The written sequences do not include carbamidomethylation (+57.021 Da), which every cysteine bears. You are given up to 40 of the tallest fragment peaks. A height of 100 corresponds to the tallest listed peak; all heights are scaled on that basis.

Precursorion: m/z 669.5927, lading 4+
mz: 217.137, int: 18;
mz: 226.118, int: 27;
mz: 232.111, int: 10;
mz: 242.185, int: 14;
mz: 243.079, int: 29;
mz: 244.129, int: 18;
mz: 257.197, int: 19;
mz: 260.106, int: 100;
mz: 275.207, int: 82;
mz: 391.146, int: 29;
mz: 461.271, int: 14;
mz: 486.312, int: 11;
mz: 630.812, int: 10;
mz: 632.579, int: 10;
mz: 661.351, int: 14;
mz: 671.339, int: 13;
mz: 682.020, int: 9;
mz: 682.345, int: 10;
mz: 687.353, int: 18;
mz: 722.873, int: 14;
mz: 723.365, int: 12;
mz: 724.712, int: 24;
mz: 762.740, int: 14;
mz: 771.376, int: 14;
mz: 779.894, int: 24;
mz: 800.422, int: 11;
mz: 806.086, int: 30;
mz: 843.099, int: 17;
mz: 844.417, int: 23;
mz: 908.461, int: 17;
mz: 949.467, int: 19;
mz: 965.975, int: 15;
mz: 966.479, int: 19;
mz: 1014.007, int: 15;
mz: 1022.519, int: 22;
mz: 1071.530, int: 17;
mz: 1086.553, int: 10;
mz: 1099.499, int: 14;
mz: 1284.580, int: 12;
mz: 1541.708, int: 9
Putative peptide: MQMLKLDKENAIDRAEQAEADKK
Posterior probability: 50%
Runners-up: MQMLKLDKENALDRAEQAEADKK, 50%
Mass alone cannot separate the I and L versions.
Fragment annotation, assuming the first: y2 275.207, y4 461.271, y6 661.351, y11^2 630.812, y12^2 687.353, y13^2 722.873, y14^2 779.894, y15^2 844.417, y16^2 908.461, y17^2 965.975, y18^2 1022.519, y18^3 682.020, y19^3 724.712, y21^3 806.086, b2 260.106, b3 391.146, y2-H2O 257.197, y14-NH3^2 771.376, y18-NH3^2 1014.007, b2-NH3 243.079, a2 232.111, int LK 242.185, int DK 244.129, int MLKL 486.312, y17^2 13C 966.479

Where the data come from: Taxon: Homo sapiens. The sample: material: lung tissue; clinical group: lung squamous cell carcinoma tumor; method: label-free LC-MS/MS, Q Exactive, basic reversed-phase fractionation; fraction: bRPLC fraction 02. Enzyme used for proteolysis: trypsin. Frag. method: HCD.